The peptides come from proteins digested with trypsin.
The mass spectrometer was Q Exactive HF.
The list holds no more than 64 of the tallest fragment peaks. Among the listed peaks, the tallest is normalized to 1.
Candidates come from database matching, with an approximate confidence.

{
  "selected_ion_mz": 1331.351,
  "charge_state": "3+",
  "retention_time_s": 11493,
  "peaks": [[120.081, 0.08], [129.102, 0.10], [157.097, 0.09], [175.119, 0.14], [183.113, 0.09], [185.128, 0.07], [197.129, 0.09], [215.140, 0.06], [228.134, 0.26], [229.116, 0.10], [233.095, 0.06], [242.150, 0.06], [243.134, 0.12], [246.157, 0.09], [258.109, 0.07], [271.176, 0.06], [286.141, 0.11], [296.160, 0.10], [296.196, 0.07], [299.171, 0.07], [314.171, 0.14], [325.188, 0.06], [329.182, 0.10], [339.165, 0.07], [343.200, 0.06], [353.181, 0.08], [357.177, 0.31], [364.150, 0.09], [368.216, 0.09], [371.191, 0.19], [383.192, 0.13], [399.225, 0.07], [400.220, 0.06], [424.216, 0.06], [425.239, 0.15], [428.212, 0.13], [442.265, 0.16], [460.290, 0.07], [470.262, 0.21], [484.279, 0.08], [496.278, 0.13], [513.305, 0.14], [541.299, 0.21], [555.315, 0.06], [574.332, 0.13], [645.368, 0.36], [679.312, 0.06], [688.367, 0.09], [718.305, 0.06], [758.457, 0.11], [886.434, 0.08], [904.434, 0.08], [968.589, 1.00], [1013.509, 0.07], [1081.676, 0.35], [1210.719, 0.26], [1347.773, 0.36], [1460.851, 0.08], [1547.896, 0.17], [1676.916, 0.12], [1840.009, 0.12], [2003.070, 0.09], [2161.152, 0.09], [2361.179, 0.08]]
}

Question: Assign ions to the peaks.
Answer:
968.589  y9
1347.773  y12
645.368  y6
1081.676  y10
357.177  b4
228.134  b3
1210.719  y11
470.262  b5
541.299  b6
371.191  internal-IEAG
1547.896  y14
442.265  a5
175.119  y1
513.305  a6
314.171  internal-ELA
574.332  y5
1840.009  y16
243.134  internal-EL
758.457  y7
286.141  internal-GVE
229.116  internal-VE
296.160  internal-ELA-H2O
329.182  a4
129.102  internal-GV-CO
688.367  b7
364.150  internal-FDT
157.097  internal-GV
2003.070  y17
2161.152  y19
197.129  internal-TI-H2O
246.157  y2
1460.851  y13
120.081  imm. F
886.434  b9-H2O
904.434  b9
460.290  y4
185.128  internal-LA
258.109  internal-EAG
299.171  internal-IAN
339.165  b4-H2O
399.225  internal-GVEL
215.140  internal-TI
242.150  internal-AGI
400.220  internal-IANT
233.095  internal-TM

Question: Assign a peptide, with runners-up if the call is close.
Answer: AGVELAFDTMIEAGIIAESAYYESLHELPLIANTIAR
How sure: 99%

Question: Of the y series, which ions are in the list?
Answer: y1, y2, y4, y5, y6, y7, y9, y10, y11, y12, y13, y14, y16, y17 and y19.

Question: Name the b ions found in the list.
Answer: b3, b4, b5, b6, b7 and b9.

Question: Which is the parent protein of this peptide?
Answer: Ketol-acid reductoisomerase (NADP(+)) (ilvC, B4F1U6, Proteus mirabilis), residues 367 to 403.